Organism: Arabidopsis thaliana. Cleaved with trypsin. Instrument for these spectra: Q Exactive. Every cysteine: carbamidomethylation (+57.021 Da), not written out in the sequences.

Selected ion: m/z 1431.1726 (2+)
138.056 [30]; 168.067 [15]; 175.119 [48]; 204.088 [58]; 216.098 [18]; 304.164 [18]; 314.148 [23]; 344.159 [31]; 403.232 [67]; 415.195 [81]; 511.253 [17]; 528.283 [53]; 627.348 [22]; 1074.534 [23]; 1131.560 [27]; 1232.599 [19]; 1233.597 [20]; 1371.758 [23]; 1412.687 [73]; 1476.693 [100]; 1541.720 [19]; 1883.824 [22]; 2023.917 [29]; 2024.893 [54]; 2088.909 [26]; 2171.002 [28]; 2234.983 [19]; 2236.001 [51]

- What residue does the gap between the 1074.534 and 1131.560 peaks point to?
  Subtraction gives 57.026, which matches the residue mass of glycine (G) (57.021).

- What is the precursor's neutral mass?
  Neutral mass = 2 × (m/z − 1.00728) = 2860.331 Da.

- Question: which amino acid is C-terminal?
  R, that is, arginine.

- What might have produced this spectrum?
  #1 TNQALVFGFYDEPM[+15.9949]TGGQCNLVVER: almost certain

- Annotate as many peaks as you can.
    175.119 y1
  304.164 y2
  403.232 y3
  1074.534 y9
  1131.560 y10
  1232.599 y11
  1476.693 y13
  1883.824 y16
  2234.983 y19
  216.098 b2
  344.159 b3
  415.195 b4
  528.283 b5
  627.348 b6
  2023.917 y18-CH4SO
  2171.002 y19-CH4SO
  511.253 b5-NH3
  314.148 internal NQA
  1233.597 y11 13C

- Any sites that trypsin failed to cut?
  No missed sites.

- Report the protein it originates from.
  Profilin-1 (PRF1, Q42449), residues 97 to 121 (shared; other genes: 2).

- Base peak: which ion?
  m/z 1476.693 is labelled y13, which refers to the last 13 residues (PMTGGQCNLVVER), charge 1+.